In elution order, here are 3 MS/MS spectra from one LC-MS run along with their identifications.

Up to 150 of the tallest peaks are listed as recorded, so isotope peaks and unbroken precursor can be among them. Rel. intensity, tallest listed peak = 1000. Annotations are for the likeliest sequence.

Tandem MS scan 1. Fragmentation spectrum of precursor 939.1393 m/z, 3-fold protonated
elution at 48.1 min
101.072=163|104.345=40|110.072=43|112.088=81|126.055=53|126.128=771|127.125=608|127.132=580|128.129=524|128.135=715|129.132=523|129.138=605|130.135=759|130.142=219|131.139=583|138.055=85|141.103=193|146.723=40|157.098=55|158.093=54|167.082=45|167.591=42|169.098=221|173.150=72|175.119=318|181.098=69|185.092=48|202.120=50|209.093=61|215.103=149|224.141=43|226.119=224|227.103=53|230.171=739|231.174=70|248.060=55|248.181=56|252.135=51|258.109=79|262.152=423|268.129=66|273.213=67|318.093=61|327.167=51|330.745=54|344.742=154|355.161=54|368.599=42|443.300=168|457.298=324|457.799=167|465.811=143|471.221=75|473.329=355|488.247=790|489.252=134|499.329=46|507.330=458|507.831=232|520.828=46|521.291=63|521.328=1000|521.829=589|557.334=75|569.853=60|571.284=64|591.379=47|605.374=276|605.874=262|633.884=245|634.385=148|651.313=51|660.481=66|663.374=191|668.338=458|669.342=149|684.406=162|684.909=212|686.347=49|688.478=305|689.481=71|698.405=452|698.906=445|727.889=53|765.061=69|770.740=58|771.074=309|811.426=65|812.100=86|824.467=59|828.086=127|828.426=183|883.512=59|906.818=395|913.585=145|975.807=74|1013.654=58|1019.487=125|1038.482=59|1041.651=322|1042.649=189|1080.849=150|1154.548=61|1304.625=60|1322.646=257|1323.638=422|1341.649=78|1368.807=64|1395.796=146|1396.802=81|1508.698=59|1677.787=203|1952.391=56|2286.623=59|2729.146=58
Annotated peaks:
101.07 → imm(Q)
112.09 → imm(R-NH3)
126.13 → reporter
127.13 → reporter
127.13 → reporter
128.13 → reporter
128.14 → reporter
129.13 → reporter
129.14 → reporter
130.14 → reporter
130.14 → reporter
131.14 → reporter
141.10 → int PA-CO
158.09 → y1-NH3
169.10 → int PA
175.12 → y1
209.09 → int EP-H2O
226.12 → int PQ
227.10 → int EP
230.17 → cleaved tag
231.17 → cleaved tag isotope
258.11 → int QE
262.15 → y2
344.74 → b2²⁺
355.16 → int EQP
457.30 → b4²⁺
457.80 → b4²⁺ isotope
471.22 → y4-NH3
488.25 → y4
489.25 → y4 isotope
521.33 → b5²⁺
521.83 → b5²⁺ isotope
569.85 → b6²⁺
571.28 → y5-H3PO4
605.37 → b7²⁺
605.87 → b7²⁺ isotope
633.88 → b8²⁺
634.39 → b8²⁺ isotope
660.48 → a2
668.34 → y6-H3PO4
669.34 → y6-H3PO4 isotope
688.48 → b2
689.48 → b2 isotope
698.41 → b9²⁺
698.91 → b9²⁺ isotope
824.47 → b12-NH3²⁺
913.59 → b4
1013.65 → a5
1041.65 → b5
1042.65 → b5 isotope
1154.55 → y10-H3PO4
1322.65 → y12-H3PO4
1395.80 → b9
1396.80 → b9 isotope
1508.70 → y14-H3PO4
ID: (+229.16)-TK(+229.16)PQQPAGEPATQEQPT(+79.97)PESR, probability 0.98
PTMs: a TMT 6/10/11-plex tag on the N-terminus, a TMT 6/10/11-plex tag on K2 and phosphorylation on T17
Mass error: +0.2 ppm
Stretches of unproven order: T1-K2, P3-Q4, P10-T17, P18-E19

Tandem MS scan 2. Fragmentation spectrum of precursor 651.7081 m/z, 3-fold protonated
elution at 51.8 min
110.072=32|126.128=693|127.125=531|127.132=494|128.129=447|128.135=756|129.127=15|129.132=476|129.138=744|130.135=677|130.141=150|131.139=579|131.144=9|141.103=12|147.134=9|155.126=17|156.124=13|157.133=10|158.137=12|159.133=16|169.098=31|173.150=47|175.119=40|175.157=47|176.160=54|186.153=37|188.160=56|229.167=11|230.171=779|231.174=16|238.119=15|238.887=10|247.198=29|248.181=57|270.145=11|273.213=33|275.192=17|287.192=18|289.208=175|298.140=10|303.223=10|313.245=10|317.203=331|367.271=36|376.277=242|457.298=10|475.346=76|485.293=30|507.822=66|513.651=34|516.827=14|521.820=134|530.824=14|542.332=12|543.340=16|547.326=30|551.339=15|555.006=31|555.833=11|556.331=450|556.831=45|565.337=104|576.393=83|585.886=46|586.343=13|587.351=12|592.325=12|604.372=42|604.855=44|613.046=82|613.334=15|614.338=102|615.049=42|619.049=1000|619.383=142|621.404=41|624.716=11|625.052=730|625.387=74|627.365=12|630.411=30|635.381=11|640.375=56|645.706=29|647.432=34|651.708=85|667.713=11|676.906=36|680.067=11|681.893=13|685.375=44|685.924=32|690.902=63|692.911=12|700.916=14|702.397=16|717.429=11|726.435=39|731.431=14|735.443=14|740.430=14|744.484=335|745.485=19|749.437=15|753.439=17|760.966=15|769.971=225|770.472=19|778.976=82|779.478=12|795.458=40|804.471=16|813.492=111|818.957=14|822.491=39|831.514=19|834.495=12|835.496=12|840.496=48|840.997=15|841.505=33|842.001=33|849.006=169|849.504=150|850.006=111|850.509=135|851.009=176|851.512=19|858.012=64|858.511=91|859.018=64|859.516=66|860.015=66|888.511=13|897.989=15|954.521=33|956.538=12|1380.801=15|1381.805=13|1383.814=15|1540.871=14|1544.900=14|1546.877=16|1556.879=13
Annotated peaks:
126.13 → reporter
127.13 → reporter
127.13 → reporter
128.13 → reporter
128.14 → reporter
129.13 → reporter
129.13 → reporter
129.14 → reporter
130.14 → reporter
130.14 → reporter
131.14 → reporter
131.14 → reporter
141.10 → int PA-CO
169.10 → int PA
230.17 → cleaved tag
231.17 → cleaved tag isotope
270.15 → int PAT
289.21 → a1
298.14 → int PAE
317.20 → b1
376.28 → y1
457.30 → a3
475.35 → y2
485.29 → b3
521.82 → b6²⁺
556.33 → b7-H3PO4²⁺
556.83 → b7-H3PO4²⁺ isotope
576.39 → y3
585.89 → y7-H3PO4²⁺
586.34 → a4
604.86 → b8-H3PO4²⁺
614.34 → b4
619.05 → p-H3PO4³⁺
619.38 → p-H3PO4³⁺ isotope
621.40 → y8-H3PO4²⁺
630.41 → y4-NH3
640.38 → b9-H3PO4²⁺
645.71 → p-H2O³⁺
647.43 → y4
651.71 → p³⁺
685.38 → b5
685.92 → y9-H3PO4²⁺
690.90 → b10-H3PO4²⁺
726.44 → int PAEAK(+229.16)
740.43 → b11-H3PO4²⁺
744.48 → y5
745.49 → y5 isotope
769.97 → y11-H3PO4²⁺
770.47 → y11-H3PO4²⁺ isotope
818.96 → y11²⁺
1380.80 → b10-H3PO4
1381.81 → b10-H3PO4 isotope
ID: (+229.16)-SPAEAK(+229.16)S(+79.97)PATVK(+229.16), probability 0.99
PTMs: a TMT 6/10/11-plex tag on the N-terminus, a TMT 6/10/11-plex tag on K6, phosphorylation on S7 and a TMT 6/10/11-plex tag on K12
Mass error: +3.7 ppm
Stretches of unproven order: P2-A3

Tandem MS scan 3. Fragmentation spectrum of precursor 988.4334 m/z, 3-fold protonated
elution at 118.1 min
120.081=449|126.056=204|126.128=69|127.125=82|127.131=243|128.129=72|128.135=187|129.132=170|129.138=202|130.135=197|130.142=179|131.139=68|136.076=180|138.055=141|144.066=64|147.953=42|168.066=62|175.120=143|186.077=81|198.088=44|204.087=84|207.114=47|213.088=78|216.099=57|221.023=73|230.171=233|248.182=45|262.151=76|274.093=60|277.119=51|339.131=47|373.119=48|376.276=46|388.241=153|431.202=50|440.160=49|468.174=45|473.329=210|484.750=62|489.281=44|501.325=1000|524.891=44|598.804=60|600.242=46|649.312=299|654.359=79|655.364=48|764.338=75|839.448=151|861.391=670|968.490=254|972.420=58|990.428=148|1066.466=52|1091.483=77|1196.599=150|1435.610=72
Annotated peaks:
120.08 → imm(F)
126.13 → reporter
127.13 → reporter
127.13 → reporter
128.13 → reporter
128.14 → reporter
129.13 → reporter
129.14 → reporter
130.14 → reporter
130.14 → reporter
131.14 → reporter
175.12 → y1
198.09 → int TN-H2O
213.09 → int PD
216.10 → int TN
230.17 → cleaved tag
262.15 → y2
277.12 → int FE
373.12 → int PDC(+57.02)
388.24 → b2
431.20 → y7²⁺
473.33 → a3
489.28 → y4
501.33 → b3
649.31 → y5
764.34 → y6
839.45 → b7-H3PO4
861.39 → y7
968.49 → b8-H3PO4
972.42 → y8-H2O
990.43 → y8
1066.47 → b8
1091.48 → y9
1196.60 → b10-H3PO4
1435.61 → y12
ID: (+229.16)-TGLPS(+79.97)GDELDSFETNTEPDC(+57.02)NISR, probability 0.99
PTMs: a TMT 6/10/11-plex tag on the N-terminus, phosphorylation on S5 and carbamidomethylation on C20
Mass error: +1.4 ppm
Stretches of unproven order: T1-G2, P4-E8, L9-F12, E13-N15, N21-I22

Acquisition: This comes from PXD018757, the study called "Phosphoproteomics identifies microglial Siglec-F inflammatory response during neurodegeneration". Species of origin: Mus musculus. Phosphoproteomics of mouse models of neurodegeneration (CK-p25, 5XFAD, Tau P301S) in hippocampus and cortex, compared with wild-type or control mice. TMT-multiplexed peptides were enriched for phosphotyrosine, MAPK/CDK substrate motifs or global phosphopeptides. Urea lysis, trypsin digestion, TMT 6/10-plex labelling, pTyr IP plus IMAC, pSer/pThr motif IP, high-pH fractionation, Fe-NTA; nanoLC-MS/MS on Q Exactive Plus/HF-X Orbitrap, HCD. Sample conditions: method: TMT labelled, phosphopeptide enrichment, LC-MS/MS. The proteins were cleaved with trypsin. The fragmentation method was HCD.